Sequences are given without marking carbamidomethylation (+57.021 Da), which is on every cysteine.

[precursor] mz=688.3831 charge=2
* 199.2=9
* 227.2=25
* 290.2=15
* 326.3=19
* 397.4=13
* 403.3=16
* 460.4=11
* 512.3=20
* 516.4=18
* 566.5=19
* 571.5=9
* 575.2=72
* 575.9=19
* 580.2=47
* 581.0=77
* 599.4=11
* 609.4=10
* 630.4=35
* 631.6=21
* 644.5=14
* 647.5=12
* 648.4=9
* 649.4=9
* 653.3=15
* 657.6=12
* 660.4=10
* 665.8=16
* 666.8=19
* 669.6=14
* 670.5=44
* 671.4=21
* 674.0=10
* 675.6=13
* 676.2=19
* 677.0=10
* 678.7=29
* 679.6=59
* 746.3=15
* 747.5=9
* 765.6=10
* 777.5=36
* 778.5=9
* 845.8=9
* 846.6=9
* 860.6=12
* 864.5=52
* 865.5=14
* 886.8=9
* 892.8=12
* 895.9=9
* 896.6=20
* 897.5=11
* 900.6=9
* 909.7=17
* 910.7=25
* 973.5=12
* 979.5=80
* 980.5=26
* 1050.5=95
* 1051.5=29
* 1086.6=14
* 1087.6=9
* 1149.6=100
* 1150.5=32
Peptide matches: {"ILVADSFNLLDR": "99%"}
Modifications: none
Precursor mass error: +0.7 ppm
Intensity explained: 58%
Bonds covered: 9 of 11
Order not shown by the fragments: D11-R12
Assignments: 1149.6 is y10 | 1050.5 is y9 | 979.5 is y8 | 575.2 is y10 2+ | 679.6 is parent-H2O 2+ | 864.5 is y7 | 777.5 is y6 | 630.4 is y5 | 1150.5 is y10 M+1 | 1051.5 is y9 M+1 | 980.5 is y8 M+1 | 227.2 is b2 | 512.3 is b5 | 326.3 is b3 | 516.4 is y4 | 403.3 is y3 | 290.2 is y2 | 746.3 is b7 | 1086.6 is b10 | 865.5 is y7 M+1 | 397.4 is b4 | 973.5 is b9 | 860.6 is b8 | 599.4 is b6 | 778.5 is y6 M+1 | 747.5 is b7 M+1 | 1087.6 is b10 M+1 | 199.2 is a2

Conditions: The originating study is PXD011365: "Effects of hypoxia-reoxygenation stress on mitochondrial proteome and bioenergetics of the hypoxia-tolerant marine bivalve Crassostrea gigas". Source species: Magallana gigas. The sample: material: gill mitochondria; extract: phosphoprotein-enriched mitochondrial proteins. Proteins were subjected to digestion with trypsin. Expect fragment mass errors of up to 0.5 m/z.